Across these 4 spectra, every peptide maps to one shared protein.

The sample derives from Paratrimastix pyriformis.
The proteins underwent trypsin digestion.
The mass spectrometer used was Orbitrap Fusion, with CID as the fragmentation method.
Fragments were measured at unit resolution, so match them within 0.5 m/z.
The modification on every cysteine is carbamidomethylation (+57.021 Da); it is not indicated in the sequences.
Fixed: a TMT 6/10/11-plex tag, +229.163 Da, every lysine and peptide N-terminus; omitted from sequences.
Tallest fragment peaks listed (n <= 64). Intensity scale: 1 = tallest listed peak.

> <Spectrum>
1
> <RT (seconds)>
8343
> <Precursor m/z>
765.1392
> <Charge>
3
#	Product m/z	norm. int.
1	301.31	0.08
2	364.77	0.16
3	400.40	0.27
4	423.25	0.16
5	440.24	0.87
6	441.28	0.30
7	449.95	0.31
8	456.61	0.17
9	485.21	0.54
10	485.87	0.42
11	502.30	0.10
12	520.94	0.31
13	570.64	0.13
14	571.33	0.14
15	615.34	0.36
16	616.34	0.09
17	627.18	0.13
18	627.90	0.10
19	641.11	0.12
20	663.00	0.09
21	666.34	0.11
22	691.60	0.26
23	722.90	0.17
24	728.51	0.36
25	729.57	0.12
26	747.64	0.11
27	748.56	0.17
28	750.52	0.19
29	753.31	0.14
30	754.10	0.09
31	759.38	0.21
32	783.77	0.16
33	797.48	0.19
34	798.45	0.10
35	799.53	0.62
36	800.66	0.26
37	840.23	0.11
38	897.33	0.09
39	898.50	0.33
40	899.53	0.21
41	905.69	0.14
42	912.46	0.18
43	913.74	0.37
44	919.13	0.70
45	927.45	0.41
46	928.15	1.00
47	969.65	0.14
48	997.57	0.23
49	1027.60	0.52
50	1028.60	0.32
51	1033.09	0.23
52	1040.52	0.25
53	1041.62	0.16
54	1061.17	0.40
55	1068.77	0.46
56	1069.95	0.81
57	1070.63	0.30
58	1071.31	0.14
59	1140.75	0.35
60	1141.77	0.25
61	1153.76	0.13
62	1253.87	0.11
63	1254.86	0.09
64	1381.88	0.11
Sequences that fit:
1) ANSLLALGALLETKPPAR (confidence 99%)
Explained peaks: {"301.31": "b1", "400.40": "b6^2", "423.25": "y4-NH3", "440.24": "y4", "441.28": "y4 13C", "449.95": "y6^2", "485.21": "b3-NH3 or b8^2", "502.30": "b3", "520.94": "b9^2", "615.34": "b4", "616.34": "b4 13C", "627.18": "y16^3 or y9^2", "663.00": "y10^2", "691.60": "y11^2", "728.51": "b5", "729.57": "b5 13C", "759.38": "parent-H2O^3", "783.77": "y13^2", "797.48": "y5", "798.45": "y5 13C", "799.53": "b6", "800.66": "b6 13C", "840.23": "y14^2", "898.50": "y6", "899.53": "y6 13C", "912.46": "b7", "927.45": "b14^2", "969.65": "b8", "997.57": "y17^2", "1027.60": "y7", "1028.60": "y7 13C", "1040.52": "b9", "1041.62": "b9 13C", "1140.75": "y8", "1141.77": "y8 13C", "1153.76": "b10", "1253.87": "y9", "1254.86": "y9 13C", "1381.88": "y11"}

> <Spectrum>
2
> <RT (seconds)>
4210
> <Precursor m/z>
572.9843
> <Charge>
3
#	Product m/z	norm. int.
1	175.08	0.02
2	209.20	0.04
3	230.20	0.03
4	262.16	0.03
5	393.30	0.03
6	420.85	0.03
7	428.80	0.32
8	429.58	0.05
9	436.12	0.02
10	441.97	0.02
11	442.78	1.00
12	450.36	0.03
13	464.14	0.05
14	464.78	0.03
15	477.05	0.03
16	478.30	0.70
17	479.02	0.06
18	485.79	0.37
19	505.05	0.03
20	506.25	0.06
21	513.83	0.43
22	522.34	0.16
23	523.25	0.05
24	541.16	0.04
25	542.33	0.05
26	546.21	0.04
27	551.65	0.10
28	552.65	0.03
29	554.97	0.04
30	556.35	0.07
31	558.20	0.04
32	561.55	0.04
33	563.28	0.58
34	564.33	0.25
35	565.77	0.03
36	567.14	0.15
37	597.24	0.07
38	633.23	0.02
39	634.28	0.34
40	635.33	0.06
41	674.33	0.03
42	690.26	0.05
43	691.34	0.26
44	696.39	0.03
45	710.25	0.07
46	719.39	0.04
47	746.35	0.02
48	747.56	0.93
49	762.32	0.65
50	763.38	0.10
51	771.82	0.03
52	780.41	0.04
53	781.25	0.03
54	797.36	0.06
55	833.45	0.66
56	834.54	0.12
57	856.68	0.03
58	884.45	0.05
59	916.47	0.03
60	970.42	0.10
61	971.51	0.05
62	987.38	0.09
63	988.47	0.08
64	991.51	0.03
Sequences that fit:
1) YLQIHAAQPQYR (confidence 99%)
Explained peaks: {"175.08": "y1", "393.30": "b1", "442.78": "b5^2", "478.30": "a2 or b6^2", "485.79": "y8^2", "506.25": "b2", "513.83": "b7^2", "542.33": "y9^2", "563.28": "y4", "564.33": "y4 13C", "567.14": "parent-H2O^3", "634.28": "b3", "635.33": "b3 13C", "674.33": "y5-NH3", "691.34": "y5", "747.56": "b4", "762.32": "y6", "763.38": "y6 13C", "833.45": "y7", "834.54": "y7 13C", "884.45": "b5", "970.42": "y8", "971.51": "y8 13C"}

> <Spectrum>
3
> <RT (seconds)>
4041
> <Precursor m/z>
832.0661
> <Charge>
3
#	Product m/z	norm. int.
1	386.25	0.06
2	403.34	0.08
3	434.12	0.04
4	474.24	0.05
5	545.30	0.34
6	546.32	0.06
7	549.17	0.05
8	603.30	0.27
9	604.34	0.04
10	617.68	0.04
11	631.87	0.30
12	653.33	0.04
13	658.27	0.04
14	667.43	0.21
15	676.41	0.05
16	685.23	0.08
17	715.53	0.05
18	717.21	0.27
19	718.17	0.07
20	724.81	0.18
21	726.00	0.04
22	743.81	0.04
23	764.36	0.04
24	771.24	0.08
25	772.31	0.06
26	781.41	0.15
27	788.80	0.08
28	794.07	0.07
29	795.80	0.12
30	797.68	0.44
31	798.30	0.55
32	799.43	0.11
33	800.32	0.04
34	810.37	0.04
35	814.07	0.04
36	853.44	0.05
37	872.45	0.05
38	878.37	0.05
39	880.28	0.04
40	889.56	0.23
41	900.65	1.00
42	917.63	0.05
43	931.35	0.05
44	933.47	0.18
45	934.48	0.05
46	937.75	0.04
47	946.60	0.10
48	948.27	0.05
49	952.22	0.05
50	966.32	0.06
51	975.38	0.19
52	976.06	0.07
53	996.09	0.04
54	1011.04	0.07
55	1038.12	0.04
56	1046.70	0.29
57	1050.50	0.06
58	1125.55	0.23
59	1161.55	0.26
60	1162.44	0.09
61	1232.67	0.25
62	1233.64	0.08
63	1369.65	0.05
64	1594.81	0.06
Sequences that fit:
1) TSGQPAEPGAHADLTDGDAAPMR (confidence 99%)
Explained peaks: {"403.34": "y3", "474.24": "y4", "545.30": "y5", "546.32": "y5 13C", "603.30": "b4", "604.34": "b4 13C", "631.87": "b11^2", "667.43": "b12^2", "685.23": "y13^2", "717.21": "y7", "718.17": "y7 13C", "724.81": "b13^2", "771.24": "b6", "781.41": "b14^2", "798.30": "y16^2", "900.65": "b7", "933.47": "y9", "934.48": "y9 13C", "946.60": "y19^2", "975.38": "b18^2", "1046.70": "b20^2 or y10", "1125.55": "b10", "1161.55": "y11", "1162.44": "y11 13C", "1232.67": "y12", "1233.64": "y12 13C", "1369.65": "y13", "1594.81": "y16"}

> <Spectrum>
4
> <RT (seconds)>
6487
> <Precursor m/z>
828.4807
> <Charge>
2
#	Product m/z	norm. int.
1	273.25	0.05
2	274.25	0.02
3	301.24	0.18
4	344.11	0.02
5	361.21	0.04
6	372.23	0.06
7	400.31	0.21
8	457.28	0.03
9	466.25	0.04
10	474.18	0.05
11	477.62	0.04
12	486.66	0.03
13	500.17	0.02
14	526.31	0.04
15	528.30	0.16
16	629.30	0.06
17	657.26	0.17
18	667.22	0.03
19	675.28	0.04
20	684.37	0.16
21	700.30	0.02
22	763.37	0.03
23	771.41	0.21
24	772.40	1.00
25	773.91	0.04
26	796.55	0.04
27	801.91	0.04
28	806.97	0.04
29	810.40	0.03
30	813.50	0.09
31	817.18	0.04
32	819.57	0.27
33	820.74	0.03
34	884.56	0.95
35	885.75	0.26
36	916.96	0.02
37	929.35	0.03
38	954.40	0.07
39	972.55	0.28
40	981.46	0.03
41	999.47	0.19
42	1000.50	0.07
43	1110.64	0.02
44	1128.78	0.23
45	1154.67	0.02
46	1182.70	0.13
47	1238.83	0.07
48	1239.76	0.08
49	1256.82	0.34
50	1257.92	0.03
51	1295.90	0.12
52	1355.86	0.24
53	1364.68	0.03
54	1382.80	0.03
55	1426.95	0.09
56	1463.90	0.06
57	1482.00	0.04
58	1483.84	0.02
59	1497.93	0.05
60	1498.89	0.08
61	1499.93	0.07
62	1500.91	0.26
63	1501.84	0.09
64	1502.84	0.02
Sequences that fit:
1) AVQEDISPILSVR (confidence 99%)
Explained peaks: {"273.25": "a1", "301.24": "b1", "361.21": "y3", "372.23": "a2", "400.31": "b2", "457.28": "y4-NH3", "474.18": "y4", "528.30": "b3", "657.26": "b4", "684.37": "y6", "771.41": "y7", "772.40": "b5", "819.57": "parent-H2O^2", "884.56": "y8", "885.75": "y8 13C", "954.40": "b7-H2O", "972.55": "b7", "981.46": "y9-H2O", "999.47": "y9", "1000.50": "y9 13C", "1110.64": "y10-H2O", "1128.78": "y10", "1154.67": "a9", "1182.70": "b9", "1238.83": "y11-H2O", "1239.76": "y11-NH3", "1256.82": "y11", "1257.92": "y11 13C", "1295.90": "b10", "1355.86": "y12", "1364.68": "b11-H2O", "1382.80": "b11", "1463.90": "b12-H2O", "1482.00": "b12"}

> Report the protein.
E3 ubiquitin-protein ligase (PAPYR_3188, A0ABQ8UN07).